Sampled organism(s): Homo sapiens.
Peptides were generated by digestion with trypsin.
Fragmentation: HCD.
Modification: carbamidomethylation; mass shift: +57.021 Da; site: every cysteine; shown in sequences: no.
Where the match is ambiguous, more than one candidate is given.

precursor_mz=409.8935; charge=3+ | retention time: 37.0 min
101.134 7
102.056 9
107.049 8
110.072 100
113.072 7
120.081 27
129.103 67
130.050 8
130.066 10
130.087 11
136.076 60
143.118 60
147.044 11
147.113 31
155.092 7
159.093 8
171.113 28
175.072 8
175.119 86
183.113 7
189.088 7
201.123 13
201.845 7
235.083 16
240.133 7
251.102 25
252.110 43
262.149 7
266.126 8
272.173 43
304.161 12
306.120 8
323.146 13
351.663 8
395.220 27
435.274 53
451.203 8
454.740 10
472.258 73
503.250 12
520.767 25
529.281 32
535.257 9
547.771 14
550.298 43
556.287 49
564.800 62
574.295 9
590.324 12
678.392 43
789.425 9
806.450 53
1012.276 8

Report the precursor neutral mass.
It is 1226.659 Da, since (m/z − 1.00728) × 3 gives that value.

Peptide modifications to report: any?
None to report.

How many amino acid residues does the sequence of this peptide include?
Number of residues: 10.

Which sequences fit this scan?
VANHQKDLFR
Match confidence: 0.99

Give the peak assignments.
175.119 y1 | 435.274 y3 | 550.298 y4 | 678.392 y5 | 806.450 y6 | 472.258 y7++ | 529.281 y8++ | 564.800 y9++ | 171.113 b2 | 789.425 y6-NH3 | 395.220 y6-NH3++ | 520.767 y8-NH3++ | 556.287 y9-NH3++ | 143.118 a2 | 252.110 int NH | 266.126 int HQ | 323.146 int ANH | 451.203 int ANHQ | 110.072 immonium H | 120.081 immonium F

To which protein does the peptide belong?
7-dehydrocholesterol reductase (DHCR7, Q9UBM7), residues 353 to 362.

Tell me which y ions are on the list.
y1, y3, y4, y5, y6, y7, y8 and y9.

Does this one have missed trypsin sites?
1, after K6.